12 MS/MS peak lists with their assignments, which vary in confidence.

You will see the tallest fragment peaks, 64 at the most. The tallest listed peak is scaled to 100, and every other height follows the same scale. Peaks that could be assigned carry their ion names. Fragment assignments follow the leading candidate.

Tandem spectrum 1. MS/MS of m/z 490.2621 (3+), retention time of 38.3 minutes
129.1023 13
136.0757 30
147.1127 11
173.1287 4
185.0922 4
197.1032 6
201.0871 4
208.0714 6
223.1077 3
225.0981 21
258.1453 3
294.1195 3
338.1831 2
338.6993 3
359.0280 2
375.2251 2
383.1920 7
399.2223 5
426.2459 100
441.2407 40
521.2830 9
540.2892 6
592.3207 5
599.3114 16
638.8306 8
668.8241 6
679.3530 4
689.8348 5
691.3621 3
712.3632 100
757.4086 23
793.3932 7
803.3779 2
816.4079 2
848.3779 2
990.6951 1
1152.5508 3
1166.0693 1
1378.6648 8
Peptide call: no reliable match

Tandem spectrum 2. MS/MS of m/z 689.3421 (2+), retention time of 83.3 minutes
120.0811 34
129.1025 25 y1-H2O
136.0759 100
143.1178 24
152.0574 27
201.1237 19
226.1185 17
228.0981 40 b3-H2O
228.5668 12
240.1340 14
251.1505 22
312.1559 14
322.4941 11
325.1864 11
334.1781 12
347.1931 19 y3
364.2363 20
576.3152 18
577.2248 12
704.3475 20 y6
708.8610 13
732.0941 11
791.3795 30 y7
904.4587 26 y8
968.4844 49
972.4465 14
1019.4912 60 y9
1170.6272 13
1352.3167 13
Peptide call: GSTLDLSDLEAEK, 0.90
Elemental formula: C57H96N14O25
Calculated monoisotopic mass: 1376.6671 Da
Intensity explained: 31%
Source protein: Stearoyl-CoA desaturase (SCD, O00767)
Protein positions: 197-209
Stretches of unproven order: G1-L4, D8-E10, A11-K13

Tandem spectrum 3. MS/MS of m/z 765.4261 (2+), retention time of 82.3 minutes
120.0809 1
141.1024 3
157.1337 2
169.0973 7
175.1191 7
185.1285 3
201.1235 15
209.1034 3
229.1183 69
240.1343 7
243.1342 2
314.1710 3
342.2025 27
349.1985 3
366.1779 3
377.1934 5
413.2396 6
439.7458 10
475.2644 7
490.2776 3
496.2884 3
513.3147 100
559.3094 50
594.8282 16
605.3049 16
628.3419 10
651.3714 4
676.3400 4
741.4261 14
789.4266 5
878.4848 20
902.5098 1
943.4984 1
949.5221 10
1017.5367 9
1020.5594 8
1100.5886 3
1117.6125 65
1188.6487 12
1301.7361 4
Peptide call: unidentified

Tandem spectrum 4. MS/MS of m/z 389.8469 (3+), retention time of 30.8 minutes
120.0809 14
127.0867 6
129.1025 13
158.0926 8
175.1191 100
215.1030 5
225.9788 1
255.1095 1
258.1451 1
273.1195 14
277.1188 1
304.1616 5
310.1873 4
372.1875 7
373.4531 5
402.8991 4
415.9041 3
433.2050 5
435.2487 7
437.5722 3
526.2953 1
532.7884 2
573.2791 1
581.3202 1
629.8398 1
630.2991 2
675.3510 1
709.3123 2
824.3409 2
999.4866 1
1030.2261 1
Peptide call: unknown

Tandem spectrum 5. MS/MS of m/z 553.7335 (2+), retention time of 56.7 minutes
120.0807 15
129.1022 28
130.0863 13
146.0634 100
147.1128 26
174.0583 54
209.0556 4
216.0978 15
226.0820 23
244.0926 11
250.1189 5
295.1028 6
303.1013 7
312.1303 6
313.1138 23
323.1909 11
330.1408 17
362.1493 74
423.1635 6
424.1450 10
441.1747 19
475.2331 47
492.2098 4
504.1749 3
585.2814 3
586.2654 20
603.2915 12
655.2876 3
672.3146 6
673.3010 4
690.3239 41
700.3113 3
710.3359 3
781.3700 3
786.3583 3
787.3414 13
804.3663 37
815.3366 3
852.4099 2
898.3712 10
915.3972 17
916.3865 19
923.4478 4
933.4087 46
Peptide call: none found

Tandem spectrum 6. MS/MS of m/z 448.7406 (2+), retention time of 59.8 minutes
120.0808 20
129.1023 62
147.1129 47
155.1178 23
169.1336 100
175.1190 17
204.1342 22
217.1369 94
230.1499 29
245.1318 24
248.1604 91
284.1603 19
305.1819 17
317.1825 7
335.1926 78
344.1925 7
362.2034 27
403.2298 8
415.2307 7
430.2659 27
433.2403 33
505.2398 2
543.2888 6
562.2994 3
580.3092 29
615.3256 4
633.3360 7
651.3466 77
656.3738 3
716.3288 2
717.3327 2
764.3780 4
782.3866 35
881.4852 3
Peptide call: unassigned

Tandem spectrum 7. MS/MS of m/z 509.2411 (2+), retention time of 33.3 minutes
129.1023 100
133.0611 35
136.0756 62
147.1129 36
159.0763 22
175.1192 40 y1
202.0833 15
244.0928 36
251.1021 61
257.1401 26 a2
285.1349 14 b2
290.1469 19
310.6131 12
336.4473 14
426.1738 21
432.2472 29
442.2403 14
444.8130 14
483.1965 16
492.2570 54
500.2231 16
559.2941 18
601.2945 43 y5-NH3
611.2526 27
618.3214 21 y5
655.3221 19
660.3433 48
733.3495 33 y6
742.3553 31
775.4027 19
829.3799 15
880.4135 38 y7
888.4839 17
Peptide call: HFDETVNR, 0.80; none of these, 0.20

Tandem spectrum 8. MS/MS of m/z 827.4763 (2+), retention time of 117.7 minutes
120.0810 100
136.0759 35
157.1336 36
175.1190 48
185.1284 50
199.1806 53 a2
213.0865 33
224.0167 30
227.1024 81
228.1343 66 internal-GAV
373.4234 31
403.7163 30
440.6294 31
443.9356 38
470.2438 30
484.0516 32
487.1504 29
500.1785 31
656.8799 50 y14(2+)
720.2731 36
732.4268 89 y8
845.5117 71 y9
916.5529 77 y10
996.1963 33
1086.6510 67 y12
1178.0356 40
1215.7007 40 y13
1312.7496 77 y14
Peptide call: ILDPEGLALGAVIASSK, 0.90
Elemental formula: C74H128N18O24
Calculated monoisotopic mass: 1652.9349 Da
Intensity explained: 43%
Source protein: pre-rRNA 2'-O-ribose RNA methyltransferase FTSJ3 (FTSJ3, Q8IY81)
Protein positions: 662-678
Stretches of unproven order: I1-D3, G6-L7, G10-K17

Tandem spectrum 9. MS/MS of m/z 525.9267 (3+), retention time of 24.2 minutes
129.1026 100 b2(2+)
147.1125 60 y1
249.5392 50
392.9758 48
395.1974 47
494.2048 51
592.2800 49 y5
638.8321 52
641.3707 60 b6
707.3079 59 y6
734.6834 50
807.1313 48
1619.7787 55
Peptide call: KKAEPSEVDM[+15.9949]NSPK, 0.90
Elemental formula: C65H110N18O25S
Calculated monoisotopic mass: 1574.7610 Da
Intensity explained: 45%
Source protein: Nucleolar RNA helicase 2 (DDX21, Q9NR30)
Protein positions: 60-73
Stretches of unproven order: A3-S6, E7-V8, M10-P13

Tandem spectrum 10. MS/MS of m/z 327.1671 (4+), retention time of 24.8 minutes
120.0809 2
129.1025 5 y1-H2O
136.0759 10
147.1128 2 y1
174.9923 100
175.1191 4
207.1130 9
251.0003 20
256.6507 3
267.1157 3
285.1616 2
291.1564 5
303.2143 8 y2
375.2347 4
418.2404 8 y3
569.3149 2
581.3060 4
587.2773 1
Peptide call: KDEWTEVDRK, 0.65; none of these, 0.35

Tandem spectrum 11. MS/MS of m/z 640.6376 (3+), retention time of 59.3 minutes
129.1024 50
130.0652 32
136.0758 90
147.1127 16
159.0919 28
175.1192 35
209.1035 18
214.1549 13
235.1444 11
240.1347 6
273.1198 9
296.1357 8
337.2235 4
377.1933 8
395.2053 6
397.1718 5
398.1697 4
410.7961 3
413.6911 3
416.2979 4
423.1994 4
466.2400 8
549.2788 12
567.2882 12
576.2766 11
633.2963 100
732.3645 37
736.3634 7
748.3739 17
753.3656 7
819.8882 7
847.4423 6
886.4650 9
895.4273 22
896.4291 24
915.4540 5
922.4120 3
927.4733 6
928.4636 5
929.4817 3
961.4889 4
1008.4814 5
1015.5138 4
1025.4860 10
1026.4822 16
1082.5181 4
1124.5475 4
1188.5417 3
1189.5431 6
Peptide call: unknown

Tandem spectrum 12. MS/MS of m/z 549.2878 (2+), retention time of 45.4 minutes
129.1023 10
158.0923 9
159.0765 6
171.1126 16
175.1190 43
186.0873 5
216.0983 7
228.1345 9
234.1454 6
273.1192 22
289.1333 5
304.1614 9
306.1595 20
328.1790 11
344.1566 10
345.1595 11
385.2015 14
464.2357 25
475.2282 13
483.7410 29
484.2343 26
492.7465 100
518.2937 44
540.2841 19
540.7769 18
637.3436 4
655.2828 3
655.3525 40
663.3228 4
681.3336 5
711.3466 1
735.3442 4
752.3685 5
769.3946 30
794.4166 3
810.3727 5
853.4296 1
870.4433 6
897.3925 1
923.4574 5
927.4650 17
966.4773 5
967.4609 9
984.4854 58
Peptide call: no reliable match

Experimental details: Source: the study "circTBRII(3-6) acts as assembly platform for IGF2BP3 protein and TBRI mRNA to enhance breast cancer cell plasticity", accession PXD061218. Taxonomy: Homo sapiens. Conditions of this sample: strain: MDA-MB-231; material: cell lysate; extract: RNA pull-down with biotinylated antisense probe, on-bead tryptic digest. The digestion used trypsin. Instrument and fragmentation method: Orbitrap Exploris 480, HCD.